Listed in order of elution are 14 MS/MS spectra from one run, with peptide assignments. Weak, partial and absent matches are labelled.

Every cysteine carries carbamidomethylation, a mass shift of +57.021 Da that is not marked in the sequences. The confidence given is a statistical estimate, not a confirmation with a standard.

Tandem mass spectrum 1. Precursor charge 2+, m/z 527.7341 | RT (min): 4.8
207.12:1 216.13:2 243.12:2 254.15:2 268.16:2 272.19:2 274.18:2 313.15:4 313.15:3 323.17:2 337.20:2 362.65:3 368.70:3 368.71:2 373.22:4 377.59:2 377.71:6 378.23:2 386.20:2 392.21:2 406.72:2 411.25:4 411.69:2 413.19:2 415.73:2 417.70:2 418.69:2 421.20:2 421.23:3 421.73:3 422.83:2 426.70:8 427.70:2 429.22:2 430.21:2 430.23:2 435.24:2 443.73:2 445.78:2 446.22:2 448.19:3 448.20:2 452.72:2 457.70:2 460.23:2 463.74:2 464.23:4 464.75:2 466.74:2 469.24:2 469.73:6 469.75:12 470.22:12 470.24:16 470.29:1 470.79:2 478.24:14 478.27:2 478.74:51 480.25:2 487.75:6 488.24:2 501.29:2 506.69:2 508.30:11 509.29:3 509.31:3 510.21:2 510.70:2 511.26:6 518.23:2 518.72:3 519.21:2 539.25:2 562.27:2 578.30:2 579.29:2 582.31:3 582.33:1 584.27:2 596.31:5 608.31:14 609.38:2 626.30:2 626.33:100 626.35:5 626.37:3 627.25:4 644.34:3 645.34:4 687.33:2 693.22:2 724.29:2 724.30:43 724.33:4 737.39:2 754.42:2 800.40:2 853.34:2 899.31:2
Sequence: DSKPSS(ph)TPR
Confidence: 0.60
Lower-ranked matches: DSKPS(ph)STPR [0.35]
Same sequence; the site is what is uncertain.
Protein: Nucleophosmin (NPM1, P06748) | Position in protein: 213-221
Assignments (top candidate): 216.13 [int. SK] | 313.15 [b3-18] | 362.65 [y6(2+)] | 373.22 [y3] | 377.71 [y7-98(2+)] | 417.70 [y7-18(2+)] | 421.23 [y8-98(2+)] | 426.70 [y7(2+)] | 470.22 [y8(2+)] | 478.74 [prec-98(2+)] | 518.72 [prec-18(2+)] | 519.21 [prec-17(2+)] | 584.27 [b6-98] | 626.33 [y6-98] | 627.25 [y5] | 724.30 [y6] | 754.42 [y7-98]

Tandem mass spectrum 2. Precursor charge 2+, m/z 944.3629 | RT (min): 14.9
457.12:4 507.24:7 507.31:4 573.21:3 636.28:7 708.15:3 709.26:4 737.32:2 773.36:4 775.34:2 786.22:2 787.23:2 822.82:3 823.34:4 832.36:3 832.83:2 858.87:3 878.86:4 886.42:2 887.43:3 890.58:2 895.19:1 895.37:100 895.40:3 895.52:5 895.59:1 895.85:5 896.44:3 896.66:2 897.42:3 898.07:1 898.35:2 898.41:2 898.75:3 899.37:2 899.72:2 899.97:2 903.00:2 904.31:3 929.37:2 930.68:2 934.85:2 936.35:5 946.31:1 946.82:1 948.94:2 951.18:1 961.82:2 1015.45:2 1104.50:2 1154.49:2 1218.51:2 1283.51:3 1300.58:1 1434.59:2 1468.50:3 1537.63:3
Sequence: GSETDT(ph)DSEIHESASDK
Confidence: 0.40
Lower-ranked matches: GSET(ph)DTDSEIHESASDK [0.35]; GS(ph)ETDTDSEIHESASDK [0.15]; GSETDTDS(ph)EIHESASDK [0.05]
Same sequence; the site is what is uncertain.
Protein: Protein PRRC2C (PRRC2C, Q9Y520) | Position in protein: 1262-1278
Assignments (top candidate): 507.24 [y5] | 573.21 [b6-98] | 636.28 [y6] | 786.22 [b7] | 823.34 [y15-98(2+)] | 886.42 [y8] | 895.37 [prec-98(2+)] | 904.31 [b9-98] | 1015.45 [y9] | 1283.51 [b12-98] | 1300.58 [y12-98] | 1468.50 [b13]

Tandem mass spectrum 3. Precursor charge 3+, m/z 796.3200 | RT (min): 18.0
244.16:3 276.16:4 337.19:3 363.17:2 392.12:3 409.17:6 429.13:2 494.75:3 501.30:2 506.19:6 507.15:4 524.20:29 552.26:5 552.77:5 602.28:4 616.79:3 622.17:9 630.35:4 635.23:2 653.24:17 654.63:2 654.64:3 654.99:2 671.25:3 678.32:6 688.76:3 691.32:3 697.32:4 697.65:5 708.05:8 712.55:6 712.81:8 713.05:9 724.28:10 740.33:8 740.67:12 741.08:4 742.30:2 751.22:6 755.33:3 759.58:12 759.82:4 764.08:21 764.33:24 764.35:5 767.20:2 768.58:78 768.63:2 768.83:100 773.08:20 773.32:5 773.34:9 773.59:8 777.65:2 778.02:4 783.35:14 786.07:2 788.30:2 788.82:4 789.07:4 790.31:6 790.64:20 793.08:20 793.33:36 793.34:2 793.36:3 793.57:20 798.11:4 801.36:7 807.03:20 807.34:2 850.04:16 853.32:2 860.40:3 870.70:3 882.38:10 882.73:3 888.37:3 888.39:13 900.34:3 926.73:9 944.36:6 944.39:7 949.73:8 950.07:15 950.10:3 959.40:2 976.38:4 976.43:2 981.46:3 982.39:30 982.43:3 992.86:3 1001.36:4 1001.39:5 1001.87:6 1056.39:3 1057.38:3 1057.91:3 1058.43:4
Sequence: GSQIDSHSSNSNY(ph)HDSWETR
Confidence: 0.85
Lower-ranked matches: something else [0.15]
PTMs: phosphorylation on Y13 | Monoisotopic mass: 2385.9248 Da | Protein: Zinc finger CCCH domain-containing protein 13 (ZC3H13, Q5T200) | Position in protein: 580-599 | Residues the ladder does not order: G1-Q3, D5-S6, S9-H14, S16-E18, T19-R20
Assignments: 276.16 [y2] | 363.17 [b7(2+)] | 635.23 [y9-18(2+)] | 678.32 [y5] | 788.30 [y12(2+)] | 790.31 [prec-18(3+)] | 790.64 [prec-17(3+)] | 793.34 [y6] | 900.34 [y14(2+)] | 992.86 [y16-17(2+)] | 1001.36 [y16(2+)] | 1001.87 [y16(2+) iso1] | 1056.39 [b18(2+)] | 1057.91 [y17(2+)]

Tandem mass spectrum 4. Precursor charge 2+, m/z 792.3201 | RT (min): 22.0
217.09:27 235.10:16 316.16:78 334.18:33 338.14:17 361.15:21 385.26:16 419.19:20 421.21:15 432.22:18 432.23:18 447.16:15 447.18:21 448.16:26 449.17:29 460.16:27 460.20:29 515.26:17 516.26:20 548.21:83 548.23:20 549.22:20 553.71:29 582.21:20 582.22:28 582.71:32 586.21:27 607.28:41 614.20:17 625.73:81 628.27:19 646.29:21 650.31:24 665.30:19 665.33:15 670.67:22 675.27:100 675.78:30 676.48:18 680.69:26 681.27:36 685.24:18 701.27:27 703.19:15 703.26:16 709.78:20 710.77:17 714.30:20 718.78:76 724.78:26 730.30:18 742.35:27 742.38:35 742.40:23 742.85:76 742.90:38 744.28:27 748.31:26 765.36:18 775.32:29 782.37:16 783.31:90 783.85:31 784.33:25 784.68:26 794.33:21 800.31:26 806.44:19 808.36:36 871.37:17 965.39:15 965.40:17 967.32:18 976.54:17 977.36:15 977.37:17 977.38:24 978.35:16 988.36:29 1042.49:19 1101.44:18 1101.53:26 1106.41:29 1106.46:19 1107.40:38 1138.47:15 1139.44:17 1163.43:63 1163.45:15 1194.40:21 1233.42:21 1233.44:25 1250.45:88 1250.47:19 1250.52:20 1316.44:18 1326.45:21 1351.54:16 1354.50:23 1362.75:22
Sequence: FSVSGEGEGDATY(ph)GK
Confidence: 0.99
Lower-ranked matches: none close
PTMs: phosphorylation on Y13 | Monoisotopic mass: 1582.6188 Da | Protein: Green fluorescent protein (GFP, P42212) | Position in protein: 27-41 | Residues the ladder does not order: G7-D10, Y13-K15
Assignments: 217.09 [b2-18] | 235.10 [b2] | 316.16 [b3-18] | 334.18 [b3] | 421.21 [b4] | 447.16 [y3] | 548.21 [y4] | 553.71 [y10(2+)] | 582.21 [y11(2+)] | 607.28 [b6] | 625.73 [y12(2+)] | 646.29 [b7-18] | 675.27 [y13(2+)] | 709.78 [y14-18(2+)] | 718.78 [y14(2+)] | 775.32 [b8-18] | 783.31 [prec-18(2+)] | 965.39 [b10] | 977.36 [y9] | 1106.41 [y10] | 1163.43 [y11] | 1233.42 [y12-17] | 1250.45 [y12]

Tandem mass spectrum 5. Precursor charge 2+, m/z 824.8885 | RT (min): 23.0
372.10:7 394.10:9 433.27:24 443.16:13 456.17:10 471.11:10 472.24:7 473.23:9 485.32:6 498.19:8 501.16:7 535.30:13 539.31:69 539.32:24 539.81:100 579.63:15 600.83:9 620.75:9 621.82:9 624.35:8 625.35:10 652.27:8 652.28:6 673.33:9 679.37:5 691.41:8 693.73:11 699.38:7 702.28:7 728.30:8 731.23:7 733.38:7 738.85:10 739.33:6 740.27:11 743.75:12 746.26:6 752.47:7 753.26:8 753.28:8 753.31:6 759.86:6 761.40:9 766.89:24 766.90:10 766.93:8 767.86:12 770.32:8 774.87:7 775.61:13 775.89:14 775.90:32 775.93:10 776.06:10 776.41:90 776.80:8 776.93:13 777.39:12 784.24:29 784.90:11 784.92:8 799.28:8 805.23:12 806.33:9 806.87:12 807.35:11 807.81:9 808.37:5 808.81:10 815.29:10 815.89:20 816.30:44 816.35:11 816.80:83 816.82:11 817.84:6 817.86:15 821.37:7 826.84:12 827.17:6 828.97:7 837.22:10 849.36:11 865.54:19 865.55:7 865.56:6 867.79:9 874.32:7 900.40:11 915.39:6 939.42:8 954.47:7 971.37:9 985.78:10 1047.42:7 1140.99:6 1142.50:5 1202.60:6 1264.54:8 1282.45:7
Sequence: TSDS(ph)TPDPQRVPLR
Confidence: 0.60
Lower-ranked matches: TSDST(ph)PDPQRVPLR [0.30]; something else [0.10]
Same sequence; the site is what is uncertain.
Protein: Nuclear pore complex protein Nup98-Nup96 (NUP98, P52948) | Position in protein: 1768-1781
Assignments (top candidate): 433.27 [y7(2+)] | 471.11 [b4] | 539.31 [y9(2+)] | 624.35 [y11-98(2+)] | 673.33 [y11(2+)] | 775.90 [prec-98(2+)] | 784.24 [b7] | 815.89 [prec-18(2+)] | 865.54 [y7]

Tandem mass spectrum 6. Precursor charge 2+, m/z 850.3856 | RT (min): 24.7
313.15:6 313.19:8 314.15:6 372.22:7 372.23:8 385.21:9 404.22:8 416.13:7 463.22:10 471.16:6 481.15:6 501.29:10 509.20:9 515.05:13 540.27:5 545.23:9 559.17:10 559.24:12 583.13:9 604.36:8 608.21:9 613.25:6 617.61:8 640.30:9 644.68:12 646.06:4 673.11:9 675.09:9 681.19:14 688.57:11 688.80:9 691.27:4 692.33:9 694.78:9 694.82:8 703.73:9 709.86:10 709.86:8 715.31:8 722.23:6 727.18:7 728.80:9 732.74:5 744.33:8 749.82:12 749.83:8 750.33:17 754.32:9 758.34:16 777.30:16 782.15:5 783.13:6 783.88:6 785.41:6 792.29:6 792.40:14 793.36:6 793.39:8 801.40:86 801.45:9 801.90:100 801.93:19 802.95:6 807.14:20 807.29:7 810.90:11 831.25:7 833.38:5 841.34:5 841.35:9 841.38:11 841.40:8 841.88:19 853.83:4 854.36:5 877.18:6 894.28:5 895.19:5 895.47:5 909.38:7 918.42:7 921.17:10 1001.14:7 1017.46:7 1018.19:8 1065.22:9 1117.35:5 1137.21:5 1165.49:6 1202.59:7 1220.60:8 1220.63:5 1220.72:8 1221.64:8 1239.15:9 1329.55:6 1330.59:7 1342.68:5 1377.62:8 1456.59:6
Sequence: SPQS(ph)PGGNICHLGAPK
Confidence: 0.60
Lower-ranked matches: S(ph)PQSPGGNICHLGAPK [0.30]
Same sequence; the site is what is uncertain.
Protein: Zinc finger protein 576 (ZNF576, Q9H609) | Position in protein: 20-35
Assignments (top candidate): 313.15 [b3] | 372.22 [y4] | 559.24 [b11-98(2+)] | 728.80 [b14(2+)] | 749.83 [y14-17(2+)] | 758.34 [y14(2+)] | 801.40 [prec-98(2+)] | 801.90 [prec-98(2+) iso1] | 841.38 [prec-18(2+)] | 841.88 [prec-17(2+)] | 895.47 [y8] | 1220.63 [y12] | 1456.59 [b14]

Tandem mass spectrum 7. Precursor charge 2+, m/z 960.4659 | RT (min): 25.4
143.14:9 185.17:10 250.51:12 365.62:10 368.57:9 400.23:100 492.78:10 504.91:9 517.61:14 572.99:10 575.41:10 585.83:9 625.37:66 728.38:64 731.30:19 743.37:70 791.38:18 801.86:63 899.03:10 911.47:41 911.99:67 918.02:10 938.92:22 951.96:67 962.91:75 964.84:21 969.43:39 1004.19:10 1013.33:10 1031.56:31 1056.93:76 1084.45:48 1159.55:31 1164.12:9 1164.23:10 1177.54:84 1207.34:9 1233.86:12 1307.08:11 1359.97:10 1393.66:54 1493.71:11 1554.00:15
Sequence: LAGGQTSQPTTPLTS(ph)PQR
Confidence: 0.40
Lower-ranked matches: LAGGQTSQPTT(ph)PLTSPQR [0.15]; something else [0.45]
Same sequence; the site is what is uncertain.
Assignments (top candidate): 400.23 [y3] | 743.37 [b8] | 911.47 [prec-98(2+)] | 951.96 [prec-17(2+)] | 1159.55 [y10-18] | 1177.54 [y10] | 1493.71 [y13]

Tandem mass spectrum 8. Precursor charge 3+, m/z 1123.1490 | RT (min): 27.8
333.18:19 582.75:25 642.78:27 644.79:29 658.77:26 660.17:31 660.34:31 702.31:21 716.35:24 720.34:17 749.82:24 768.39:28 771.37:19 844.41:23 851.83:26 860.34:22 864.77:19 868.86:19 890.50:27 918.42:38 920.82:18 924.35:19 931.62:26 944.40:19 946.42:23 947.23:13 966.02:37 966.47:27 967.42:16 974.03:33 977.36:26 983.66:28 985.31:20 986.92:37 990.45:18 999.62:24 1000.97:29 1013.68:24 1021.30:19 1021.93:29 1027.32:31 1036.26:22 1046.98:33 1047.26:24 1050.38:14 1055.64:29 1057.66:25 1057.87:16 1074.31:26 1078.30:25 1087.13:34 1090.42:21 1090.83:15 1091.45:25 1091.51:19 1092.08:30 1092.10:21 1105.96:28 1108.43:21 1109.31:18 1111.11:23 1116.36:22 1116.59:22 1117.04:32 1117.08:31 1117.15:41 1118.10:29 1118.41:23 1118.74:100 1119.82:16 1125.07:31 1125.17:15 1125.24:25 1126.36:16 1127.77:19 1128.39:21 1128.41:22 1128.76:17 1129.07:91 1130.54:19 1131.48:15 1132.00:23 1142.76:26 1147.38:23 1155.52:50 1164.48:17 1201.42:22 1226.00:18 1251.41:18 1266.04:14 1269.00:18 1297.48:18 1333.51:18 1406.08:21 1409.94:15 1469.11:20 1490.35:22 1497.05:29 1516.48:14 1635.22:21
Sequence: REESPMDVDQPSPSAQDTQS(ph)IASDGTPQGEK
Confidence: 0.25
Lower-ranked matches: REESPMDVDQPS(ph)PSAQDTQSIASDGTPQGEK [0.20]; REESPMDVDQPSPSAQDT(ph)QSIASDGTPQGEK [0.05]; REESPMDVDQPSPS(ph)AQDTQSIASDGTPQGEK [0.05]; something else [0.45]
Same sequence; the site is what is uncertain.
Assignments (top candidate): 333.18 [y3] | 642.78 [b11(2+)] | 716.35 [y7] | 749.82 [y14(2+)] | 918.42 [y9] | 944.40 [b8] | 1117.15 [prec-18(3+)]

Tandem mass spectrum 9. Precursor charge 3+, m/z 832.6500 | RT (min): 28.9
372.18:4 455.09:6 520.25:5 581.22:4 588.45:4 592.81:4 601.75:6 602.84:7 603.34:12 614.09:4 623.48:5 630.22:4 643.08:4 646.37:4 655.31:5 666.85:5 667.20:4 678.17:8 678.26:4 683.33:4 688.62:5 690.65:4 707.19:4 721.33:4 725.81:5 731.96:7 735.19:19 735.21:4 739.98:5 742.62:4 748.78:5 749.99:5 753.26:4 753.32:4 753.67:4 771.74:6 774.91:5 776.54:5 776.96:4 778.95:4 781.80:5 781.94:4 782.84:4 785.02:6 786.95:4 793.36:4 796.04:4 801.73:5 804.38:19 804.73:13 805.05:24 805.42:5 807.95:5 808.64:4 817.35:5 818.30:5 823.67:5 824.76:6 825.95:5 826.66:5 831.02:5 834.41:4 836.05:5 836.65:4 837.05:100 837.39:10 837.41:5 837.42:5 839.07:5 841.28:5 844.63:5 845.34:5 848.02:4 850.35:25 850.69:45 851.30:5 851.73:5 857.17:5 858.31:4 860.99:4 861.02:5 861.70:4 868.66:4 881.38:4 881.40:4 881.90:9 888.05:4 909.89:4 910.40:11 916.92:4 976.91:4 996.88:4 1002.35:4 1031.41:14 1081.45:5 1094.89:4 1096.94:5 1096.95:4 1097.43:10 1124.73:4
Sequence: DGMMY(ph)GPPVGTY(ph)HDPSAQEAGR
Confidence: 0.55
Lower-ranked matches: something else [0.45]
Assignments: 678.17 [b5] | 735.19 [b6] | 841.28 [b14(2+)] | 881.38 [y16(2+)] | 909.89 [y17(2+)] | 1031.41 [y18(2+)] | 1096.94 [y19(2+)]

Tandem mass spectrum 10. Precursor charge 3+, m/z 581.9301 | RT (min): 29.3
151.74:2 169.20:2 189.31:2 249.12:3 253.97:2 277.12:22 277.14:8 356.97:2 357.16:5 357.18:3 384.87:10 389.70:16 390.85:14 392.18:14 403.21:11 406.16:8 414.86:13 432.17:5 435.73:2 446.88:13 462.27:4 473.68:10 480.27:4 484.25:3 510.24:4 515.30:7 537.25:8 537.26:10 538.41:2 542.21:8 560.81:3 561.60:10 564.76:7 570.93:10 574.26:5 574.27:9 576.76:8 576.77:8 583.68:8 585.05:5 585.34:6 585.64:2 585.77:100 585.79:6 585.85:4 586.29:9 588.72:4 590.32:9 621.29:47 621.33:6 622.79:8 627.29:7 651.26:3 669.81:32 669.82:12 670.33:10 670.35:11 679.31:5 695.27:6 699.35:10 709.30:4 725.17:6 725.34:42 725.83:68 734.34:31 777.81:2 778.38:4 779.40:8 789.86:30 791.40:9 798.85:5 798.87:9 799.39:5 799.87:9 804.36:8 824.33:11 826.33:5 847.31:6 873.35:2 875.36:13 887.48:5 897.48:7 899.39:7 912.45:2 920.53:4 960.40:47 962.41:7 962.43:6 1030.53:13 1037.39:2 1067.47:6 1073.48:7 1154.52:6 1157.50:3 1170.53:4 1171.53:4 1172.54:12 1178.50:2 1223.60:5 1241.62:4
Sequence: FEEPAPLSY(ph)DSRPR
Confidence: 0.99
Lower-ranked matches: none close
PTMs: phosphorylation on Y9 | Monoisotopic mass: 1742.7665 Da | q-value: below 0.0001 | Protein: Tight junction protein 1 (TJP1, Q07157) | Position in protein: 1132-1145 | Residues the ladder does not order: Y9-D10, S11-R14
Assignments: 277.12 [b2] | 406.16 [b3] | 446.88 [y11(3+)] | 515.30 [y4] | 537.25 [y8(2+)] | 574.26 [b5] | 576.76 [y9-18(2+)] | 585.77 [y9(2+)] | 621.29 [y10(2+)] | 669.81 [y11(2+)] | 709.30 [int. PAPLSY(ph)] | 725.34 [y12-18(2+)] | 725.83 [y12-17(2+)] | 734.34 [y12(2+)] | 789.86 [y13-18(2+)] | 798.85 [y13(2+)] | 873.35 [y6] | 960.40 [y7] | 1073.48 [y8] | 1170.53 [y9] | 1171.53 [y9 iso1]

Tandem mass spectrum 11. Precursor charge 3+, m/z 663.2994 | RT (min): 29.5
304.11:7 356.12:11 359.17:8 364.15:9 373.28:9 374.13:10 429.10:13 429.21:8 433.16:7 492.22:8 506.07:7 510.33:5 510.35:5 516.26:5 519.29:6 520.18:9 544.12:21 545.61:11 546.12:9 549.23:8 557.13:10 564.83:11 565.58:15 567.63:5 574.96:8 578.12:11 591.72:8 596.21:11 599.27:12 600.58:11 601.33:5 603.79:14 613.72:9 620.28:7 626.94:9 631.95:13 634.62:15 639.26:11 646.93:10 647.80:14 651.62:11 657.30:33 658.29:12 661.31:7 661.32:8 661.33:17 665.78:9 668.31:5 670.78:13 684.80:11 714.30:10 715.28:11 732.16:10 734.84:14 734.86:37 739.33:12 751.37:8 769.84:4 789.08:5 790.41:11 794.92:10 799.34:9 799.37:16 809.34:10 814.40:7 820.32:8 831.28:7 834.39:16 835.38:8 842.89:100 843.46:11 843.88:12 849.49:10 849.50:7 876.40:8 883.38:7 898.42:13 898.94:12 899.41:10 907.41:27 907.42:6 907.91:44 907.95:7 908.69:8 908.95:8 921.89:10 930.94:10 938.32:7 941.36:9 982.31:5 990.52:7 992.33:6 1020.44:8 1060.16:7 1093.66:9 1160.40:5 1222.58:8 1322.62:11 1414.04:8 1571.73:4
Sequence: SSESEFTQY(ph)TTHHILK
Confidence: 0.99
Lower-ranked matches: none close
PTMs: phosphorylation on Y9 | Monoisotopic mass: 1986.8724 Da | Protein: Protein ITPRID2 (ITPRID2, P28290) | Position in protein: 649-664 | Residues the ladder does not order: T7-Y9, T10-H12, I14-K16
Assignments: 364.15 [int. SEF] | 373.28 [y3] | 510.33 [y4] | 520.18 [b5] | 657.30 [prec-18(3+)] | 661.32 [y10(2+)] | 734.86 [y11(2+)] | 799.37 [y12(2+)] | 834.39 [y13-17(2+)] | 842.89 [y13(2+)] | 849.49 [y7] | 898.42 [y14-18(2+)] | 907.41 [y14(2+)] | 907.91 [y14(2+) iso1]

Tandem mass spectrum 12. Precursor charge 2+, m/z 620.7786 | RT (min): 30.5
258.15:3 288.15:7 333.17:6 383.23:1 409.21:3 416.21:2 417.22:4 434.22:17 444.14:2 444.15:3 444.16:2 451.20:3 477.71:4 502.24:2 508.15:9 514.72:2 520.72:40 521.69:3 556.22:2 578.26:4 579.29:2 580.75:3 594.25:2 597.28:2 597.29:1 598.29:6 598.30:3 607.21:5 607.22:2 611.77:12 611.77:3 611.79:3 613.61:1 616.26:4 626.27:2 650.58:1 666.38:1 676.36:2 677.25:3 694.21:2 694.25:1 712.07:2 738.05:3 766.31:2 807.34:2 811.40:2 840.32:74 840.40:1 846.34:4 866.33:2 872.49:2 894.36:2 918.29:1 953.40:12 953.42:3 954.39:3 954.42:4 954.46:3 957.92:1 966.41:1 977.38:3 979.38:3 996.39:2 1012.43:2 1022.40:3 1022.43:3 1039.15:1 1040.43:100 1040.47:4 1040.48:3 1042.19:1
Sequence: SISLY(ph)YTGEK
Confidence: 0.60
Lower-ranked matches: SISLYY(ph)TGEK [0.40]
Same sequence; the site is what is uncertain.
Protein: Nucleolin (NCL, P19338) | Position in protein: 458-467
Assignments (top candidate): 258.15 [y2-18] | 288.15 [b3] | 333.17 [y3] | 383.23 [b4-18] | 416.21 [y4-18] | 434.22 [y4] | 444.15 [int. SLY(ph)] | 508.15 [int. Y(ph)YT] | 520.72 [y8(2+)] | 579.29 [y5-18] | 597.29 [y5] | 607.22 [int. SLY(ph)Y] | 611.77 [prec-18(2+)] | 626.27 [b5-18] | 807.34 [b6] | 840.32 [y6] | 953.40 [y7] | 1022.43 [y8-18] | 1040.43 [y8]

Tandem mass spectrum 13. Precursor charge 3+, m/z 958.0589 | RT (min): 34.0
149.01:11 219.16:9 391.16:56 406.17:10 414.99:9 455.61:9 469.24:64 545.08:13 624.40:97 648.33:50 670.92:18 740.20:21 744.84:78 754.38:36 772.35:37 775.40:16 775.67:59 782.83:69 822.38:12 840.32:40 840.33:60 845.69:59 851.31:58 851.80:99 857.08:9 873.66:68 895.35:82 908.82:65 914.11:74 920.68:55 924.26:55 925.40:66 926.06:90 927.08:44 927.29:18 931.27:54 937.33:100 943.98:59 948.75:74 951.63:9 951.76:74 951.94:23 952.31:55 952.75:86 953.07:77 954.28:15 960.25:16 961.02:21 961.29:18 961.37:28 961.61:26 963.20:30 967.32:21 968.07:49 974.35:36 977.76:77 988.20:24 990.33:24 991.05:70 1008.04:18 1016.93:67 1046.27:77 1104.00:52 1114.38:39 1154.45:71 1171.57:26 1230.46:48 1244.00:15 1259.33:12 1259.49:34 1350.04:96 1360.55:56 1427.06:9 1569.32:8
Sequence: GPSLNPVLDYDHGSRSQESGY(ph)Y(ph)DR
Confidence: 0.50
Lower-ranked matches: something else [0.50]
Assignments: 469.24 [b5] | 648.33 [b7-17] | 851.31 [y13(2+)] | 908.82 [y14(2+)] | 925.40 [prec-98(3+)] | 1171.57 [b11] | 1259.49 [y20(2+)]

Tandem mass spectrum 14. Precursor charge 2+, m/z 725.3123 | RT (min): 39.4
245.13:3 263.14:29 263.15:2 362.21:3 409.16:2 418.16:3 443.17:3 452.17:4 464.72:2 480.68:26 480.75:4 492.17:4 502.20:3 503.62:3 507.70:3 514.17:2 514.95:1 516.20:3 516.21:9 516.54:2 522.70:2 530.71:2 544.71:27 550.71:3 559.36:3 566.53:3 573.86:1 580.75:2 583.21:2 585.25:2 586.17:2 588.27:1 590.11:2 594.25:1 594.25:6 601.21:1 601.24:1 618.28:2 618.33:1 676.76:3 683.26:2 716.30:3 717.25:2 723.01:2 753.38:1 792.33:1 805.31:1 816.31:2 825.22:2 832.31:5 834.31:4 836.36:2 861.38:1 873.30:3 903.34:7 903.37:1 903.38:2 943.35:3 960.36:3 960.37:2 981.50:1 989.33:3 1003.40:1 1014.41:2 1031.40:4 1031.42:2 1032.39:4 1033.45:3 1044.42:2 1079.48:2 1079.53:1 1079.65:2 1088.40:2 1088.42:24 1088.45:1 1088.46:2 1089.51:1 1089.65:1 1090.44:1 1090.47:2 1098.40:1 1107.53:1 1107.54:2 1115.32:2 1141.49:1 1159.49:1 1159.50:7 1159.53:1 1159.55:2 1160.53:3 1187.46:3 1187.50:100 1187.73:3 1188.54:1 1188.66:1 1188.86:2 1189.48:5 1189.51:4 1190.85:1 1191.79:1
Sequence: YVCVAENT(ph)AGSAK
Confidence: 0.30
Lower-ranked matches: YVCVAENTAGS(ph)AK [0.10]; something else [0.60]
Same sequence; the site is what is uncertain.
Assignments (top candidate): 245.13 [b2-18] | 263.14 [b2] | 362.21 [y4] | 585.25 [y11-18(2+)] | 594.25 [y11(2+)] | 716.30 [prec-18(2+)] | 836.36 [b7] | 1088.42 [b9] | 1089.51 [y11-98] | 1187.46 [y11]

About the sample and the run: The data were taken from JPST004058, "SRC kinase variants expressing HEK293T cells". In terms of species, the sample is from Homo sapiens. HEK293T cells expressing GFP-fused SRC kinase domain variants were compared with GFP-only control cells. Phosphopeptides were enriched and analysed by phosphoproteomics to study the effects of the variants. Sample conditions: strain: HEK293T; material: cell lysate; extract: TiO2 phosphopeptide enrichment. The digesting enzyme was trypsin.